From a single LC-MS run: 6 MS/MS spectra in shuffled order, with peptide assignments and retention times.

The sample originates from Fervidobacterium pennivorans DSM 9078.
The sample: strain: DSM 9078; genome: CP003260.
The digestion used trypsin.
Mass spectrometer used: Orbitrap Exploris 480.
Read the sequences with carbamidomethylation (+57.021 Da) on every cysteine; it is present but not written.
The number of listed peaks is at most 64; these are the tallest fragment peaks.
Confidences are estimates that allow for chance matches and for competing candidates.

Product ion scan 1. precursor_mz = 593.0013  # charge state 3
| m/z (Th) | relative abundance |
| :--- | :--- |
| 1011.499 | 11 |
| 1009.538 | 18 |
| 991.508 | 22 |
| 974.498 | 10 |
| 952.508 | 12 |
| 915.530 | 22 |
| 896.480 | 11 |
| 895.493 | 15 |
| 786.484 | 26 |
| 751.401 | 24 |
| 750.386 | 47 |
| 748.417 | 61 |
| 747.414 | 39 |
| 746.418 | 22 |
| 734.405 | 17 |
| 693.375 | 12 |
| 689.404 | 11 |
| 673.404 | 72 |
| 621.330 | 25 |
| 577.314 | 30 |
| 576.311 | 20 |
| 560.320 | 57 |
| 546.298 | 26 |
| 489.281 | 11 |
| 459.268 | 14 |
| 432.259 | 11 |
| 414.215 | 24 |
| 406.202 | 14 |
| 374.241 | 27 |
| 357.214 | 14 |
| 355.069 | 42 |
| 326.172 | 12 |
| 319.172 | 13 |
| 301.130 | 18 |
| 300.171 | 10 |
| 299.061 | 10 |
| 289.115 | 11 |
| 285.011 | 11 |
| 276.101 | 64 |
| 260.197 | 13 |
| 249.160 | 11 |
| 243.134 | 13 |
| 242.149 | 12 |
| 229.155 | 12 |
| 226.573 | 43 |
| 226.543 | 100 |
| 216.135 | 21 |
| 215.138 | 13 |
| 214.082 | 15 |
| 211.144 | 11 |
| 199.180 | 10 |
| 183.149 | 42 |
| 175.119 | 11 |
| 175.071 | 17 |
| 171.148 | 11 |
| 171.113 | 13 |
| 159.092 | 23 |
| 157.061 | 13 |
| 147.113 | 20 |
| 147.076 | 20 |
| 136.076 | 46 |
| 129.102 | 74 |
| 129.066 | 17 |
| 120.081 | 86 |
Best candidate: SKLYELQEIIWNLK, 99%
What each peak is:
y_1-H2O	129.102
immonium Y	136.076
y_1	147.113
immonium W	159.092
b_2	216.135
y_2	260.197
y_3-NH3	357.214
y_3	374.241
internal IWN	414.215
y_4	560.320
b_5	621.330
y_5	673.404
b_11-H2O²⁺	693.375
b_6	734.405
y_6	786.484
y_7	915.530
b_8	991.508
Retention time: 93.4 min

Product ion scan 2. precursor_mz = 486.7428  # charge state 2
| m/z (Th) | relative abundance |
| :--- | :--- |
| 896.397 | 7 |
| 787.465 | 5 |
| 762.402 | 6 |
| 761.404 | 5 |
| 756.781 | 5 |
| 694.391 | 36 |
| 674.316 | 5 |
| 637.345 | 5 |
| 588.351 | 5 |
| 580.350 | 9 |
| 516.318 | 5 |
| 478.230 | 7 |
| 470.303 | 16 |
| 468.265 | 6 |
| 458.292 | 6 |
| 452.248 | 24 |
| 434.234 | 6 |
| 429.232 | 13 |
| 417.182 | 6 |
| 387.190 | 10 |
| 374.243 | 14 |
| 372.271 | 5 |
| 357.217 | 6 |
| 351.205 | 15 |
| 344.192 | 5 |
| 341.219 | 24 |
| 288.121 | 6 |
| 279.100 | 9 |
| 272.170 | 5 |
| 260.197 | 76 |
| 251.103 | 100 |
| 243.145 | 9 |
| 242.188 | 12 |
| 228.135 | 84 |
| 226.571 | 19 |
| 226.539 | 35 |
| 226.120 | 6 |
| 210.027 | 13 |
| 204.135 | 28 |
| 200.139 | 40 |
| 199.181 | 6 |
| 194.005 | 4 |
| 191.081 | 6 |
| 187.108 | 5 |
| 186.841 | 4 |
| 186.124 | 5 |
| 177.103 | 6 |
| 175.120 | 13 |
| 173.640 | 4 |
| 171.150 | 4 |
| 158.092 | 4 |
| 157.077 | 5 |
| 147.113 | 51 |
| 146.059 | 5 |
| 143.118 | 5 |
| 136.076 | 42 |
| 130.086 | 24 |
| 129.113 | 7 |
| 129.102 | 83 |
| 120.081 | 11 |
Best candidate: DYNKTFGK, 99%
What each peak is:
immonium F	120.081
y_1-H2O	129.102
y_1-NH3	130.086
immonium Y	136.076
y_1	147.113
y_2-H2O	186.124
y_2-NH3	187.108
y_2	204.135
a_2	251.103
b_2	279.100
internal NKT	344.192
y_3	351.205
y_7²⁺	429.232
y_4-H2O	434.234
y_4	452.248
prec-NH3²⁺	478.230
y_5	580.350
y_6	694.391
Retention time: 18.2 min

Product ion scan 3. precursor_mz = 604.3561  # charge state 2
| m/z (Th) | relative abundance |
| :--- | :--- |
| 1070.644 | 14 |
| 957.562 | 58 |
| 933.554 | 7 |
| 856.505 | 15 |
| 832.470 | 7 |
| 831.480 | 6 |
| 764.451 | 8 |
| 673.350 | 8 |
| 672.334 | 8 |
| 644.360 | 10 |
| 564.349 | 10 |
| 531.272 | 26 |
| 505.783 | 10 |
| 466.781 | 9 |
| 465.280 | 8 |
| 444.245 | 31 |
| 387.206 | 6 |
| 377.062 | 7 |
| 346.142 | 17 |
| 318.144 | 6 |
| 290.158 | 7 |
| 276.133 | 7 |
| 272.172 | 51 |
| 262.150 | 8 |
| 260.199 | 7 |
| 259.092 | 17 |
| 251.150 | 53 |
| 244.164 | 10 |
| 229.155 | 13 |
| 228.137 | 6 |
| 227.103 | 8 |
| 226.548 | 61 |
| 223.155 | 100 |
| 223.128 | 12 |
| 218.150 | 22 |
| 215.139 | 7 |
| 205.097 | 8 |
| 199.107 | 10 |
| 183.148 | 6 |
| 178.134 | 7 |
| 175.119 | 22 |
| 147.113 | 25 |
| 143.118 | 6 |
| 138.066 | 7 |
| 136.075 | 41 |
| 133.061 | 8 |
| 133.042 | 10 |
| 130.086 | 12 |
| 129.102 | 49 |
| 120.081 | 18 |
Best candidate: HITLVLSPEAK, 99%
What each peak is:
y_1-H2O	129.102
y_1-NH3	130.086
y_1	147.113
internal PE-CO	199.107
internal IT	215.139
y_2	218.150
a_2	223.155
internal PE	227.103
b_2	251.150
y_4	444.245
b_4	465.280
y_5	531.272
b_5	564.349
y_6	644.360
y_8	856.505
y_9	957.562
y_10	1070.644
Retention time: 45.8 min

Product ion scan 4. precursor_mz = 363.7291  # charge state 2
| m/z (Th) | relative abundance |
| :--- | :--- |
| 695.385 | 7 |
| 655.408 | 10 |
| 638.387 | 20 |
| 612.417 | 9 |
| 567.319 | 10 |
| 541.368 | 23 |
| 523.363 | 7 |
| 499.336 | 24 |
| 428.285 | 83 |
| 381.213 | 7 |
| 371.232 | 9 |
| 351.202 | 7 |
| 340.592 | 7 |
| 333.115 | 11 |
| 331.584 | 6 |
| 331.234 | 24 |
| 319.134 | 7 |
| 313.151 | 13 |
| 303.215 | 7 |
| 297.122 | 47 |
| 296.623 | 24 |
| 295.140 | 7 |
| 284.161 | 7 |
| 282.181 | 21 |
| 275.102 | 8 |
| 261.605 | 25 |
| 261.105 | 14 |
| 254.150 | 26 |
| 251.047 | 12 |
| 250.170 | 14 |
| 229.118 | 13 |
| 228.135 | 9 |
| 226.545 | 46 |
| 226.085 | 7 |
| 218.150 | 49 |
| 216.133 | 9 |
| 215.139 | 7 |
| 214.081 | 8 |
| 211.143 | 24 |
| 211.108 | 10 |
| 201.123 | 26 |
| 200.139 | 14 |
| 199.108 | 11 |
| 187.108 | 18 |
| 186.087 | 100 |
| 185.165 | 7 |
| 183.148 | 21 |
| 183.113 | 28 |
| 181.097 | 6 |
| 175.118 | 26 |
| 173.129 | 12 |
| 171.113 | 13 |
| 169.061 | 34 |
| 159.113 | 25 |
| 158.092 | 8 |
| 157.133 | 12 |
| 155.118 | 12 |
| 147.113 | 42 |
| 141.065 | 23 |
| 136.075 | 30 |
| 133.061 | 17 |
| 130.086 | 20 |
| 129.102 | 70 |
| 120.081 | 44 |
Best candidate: ANLPLAK, 99%
What each peak is:
y_1-H2O	129.102
y_1-NH3	130.086
y_1	147.113
a_2	158.092
b_2-NH3	169.061
b_2	186.087
y_2-H2O	200.139
y_2-NH3	201.123
y_2	218.150
internal PLA	282.181
y_3	331.234
y_4	428.285
y_5	541.368
y_6-NH3	638.387
y_6	655.408
Retention time: 28.6 min

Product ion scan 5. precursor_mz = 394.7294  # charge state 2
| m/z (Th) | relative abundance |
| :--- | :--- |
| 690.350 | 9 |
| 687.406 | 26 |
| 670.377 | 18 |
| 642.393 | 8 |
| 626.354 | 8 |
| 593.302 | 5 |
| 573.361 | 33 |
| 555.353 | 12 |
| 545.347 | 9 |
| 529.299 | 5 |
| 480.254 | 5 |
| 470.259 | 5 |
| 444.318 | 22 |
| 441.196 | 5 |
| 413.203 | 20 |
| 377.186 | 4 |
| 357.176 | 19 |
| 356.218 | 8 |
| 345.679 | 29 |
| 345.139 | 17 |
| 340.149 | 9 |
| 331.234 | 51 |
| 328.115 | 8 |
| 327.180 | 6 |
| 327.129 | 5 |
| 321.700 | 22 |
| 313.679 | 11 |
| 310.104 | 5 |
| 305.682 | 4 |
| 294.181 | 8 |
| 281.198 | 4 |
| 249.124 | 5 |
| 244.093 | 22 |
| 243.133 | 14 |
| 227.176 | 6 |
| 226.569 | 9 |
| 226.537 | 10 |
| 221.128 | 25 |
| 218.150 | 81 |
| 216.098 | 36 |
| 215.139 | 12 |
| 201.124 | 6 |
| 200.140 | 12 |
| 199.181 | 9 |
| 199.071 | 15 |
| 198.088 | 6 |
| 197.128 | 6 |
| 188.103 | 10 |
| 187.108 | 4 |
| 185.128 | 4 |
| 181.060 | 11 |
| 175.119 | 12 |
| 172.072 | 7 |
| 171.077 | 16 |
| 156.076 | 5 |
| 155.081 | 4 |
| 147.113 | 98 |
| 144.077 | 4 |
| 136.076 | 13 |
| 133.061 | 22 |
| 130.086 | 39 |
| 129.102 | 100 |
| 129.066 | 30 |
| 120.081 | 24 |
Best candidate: TNEIIAK, 99%
What each peak is:
y_1-H2O	129.102
y_1-NH3	130.086
y_1	147.113
internal IA	185.128
a_2	188.103
b_2-H2O	198.088
b_2-NH3	199.071
internal II-CO	199.181
y_2-H2O	200.140
y_2-NH3	201.124
internal EI-CO	215.139
b_2	216.098
y_2	218.150
internal II	227.176
internal EI	243.133
internal NE	244.093
b_3-H2O	327.129
b_3-NH3	328.115
y_3	331.234
b_3	345.139
internal EII	356.218
internal NEI	357.176
b_4-NH3	441.196
y_4	444.318
internal NEII	470.259
y_5-H2O	555.353
y_5	573.361
y_6-NH3	670.377
y_6	687.406
Retention time: 19.8 min

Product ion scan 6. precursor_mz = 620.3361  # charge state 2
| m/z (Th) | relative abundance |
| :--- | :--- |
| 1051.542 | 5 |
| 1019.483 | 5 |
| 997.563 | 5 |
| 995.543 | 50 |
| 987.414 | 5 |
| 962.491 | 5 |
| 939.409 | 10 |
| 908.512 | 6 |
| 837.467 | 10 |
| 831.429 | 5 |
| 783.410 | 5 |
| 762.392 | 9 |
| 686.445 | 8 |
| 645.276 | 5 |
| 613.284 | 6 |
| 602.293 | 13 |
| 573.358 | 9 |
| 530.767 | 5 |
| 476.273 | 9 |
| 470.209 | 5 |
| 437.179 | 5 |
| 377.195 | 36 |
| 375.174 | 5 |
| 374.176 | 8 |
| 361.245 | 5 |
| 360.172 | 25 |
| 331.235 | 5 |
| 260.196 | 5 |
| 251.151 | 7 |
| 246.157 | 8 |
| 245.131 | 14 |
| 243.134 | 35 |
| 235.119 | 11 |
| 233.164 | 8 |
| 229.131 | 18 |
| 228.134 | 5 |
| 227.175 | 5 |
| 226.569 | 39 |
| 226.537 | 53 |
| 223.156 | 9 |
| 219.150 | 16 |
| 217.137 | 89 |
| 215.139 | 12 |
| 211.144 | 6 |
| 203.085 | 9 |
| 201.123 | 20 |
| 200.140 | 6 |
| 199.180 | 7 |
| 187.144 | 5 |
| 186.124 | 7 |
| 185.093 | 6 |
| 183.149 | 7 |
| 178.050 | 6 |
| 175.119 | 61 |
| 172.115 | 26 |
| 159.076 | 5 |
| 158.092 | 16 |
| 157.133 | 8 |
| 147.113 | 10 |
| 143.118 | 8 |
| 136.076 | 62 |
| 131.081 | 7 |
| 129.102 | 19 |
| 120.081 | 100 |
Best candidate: MISATFLDTLK, 99%
What each peak is:
immonium F	120.081
y_1-H2O	129.102
y_1	147.113
a_2	217.137
b_2	245.131
y_2	260.196
y_3	361.245
y_4	476.273
y_7	837.467
y_8	908.512
y_9	995.543
Retention time: 82.1 min